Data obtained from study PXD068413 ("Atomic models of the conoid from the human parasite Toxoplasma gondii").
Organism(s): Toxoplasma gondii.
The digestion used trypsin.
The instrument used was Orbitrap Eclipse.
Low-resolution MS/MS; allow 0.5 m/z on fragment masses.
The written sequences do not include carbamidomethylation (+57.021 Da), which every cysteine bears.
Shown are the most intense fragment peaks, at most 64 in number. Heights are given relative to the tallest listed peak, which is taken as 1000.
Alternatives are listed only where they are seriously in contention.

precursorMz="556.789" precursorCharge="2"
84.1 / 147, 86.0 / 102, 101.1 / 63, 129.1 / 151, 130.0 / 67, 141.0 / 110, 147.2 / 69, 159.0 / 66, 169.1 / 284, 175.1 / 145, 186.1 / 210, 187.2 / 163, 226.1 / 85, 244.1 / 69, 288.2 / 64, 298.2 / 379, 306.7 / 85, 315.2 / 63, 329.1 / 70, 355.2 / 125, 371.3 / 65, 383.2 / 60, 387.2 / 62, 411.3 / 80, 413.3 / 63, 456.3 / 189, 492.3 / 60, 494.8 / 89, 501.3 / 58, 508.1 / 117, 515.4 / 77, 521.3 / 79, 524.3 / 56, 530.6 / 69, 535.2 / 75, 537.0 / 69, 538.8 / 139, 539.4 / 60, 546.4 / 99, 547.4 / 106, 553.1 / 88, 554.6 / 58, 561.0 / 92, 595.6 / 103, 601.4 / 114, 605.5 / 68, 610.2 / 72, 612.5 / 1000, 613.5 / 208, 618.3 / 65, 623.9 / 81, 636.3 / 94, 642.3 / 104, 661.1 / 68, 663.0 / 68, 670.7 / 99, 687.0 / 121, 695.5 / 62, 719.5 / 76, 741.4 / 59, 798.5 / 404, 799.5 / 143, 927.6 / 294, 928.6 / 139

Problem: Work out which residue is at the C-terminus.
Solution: Arginine, symbol R.

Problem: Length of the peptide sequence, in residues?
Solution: The peptide is 10 residues long.

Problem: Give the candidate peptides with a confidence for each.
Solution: {"ANEGEPQVLR": "99%"}

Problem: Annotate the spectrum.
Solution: 86.0 -> imm(L/I), 169.1 -> b(2)-NH3+, 175.1 -> y(1)+, 186.1 -> b(2)+, 288.2 -> y(2)+, 298.2 -> b(3)-NH3+, 306.7 -> y(5)++, 315.2 -> b(3)+, 355.2 -> b(4)-NH3+, 371.3 -> y(6)++, 387.2 -> y(3)+, 501.3 -> b(5)+, 515.4 -> y(4)+, 521.3 -> y(9)++, 612.5 -> y(5)+, 613.5 -> y(5)+ iso1, 741.4 -> y(6)+, 798.5 -> y(7)+, 799.5 -> y(7)+ iso1, 927.6 -> y(8)+, 928.6 -> y(8)+ iso1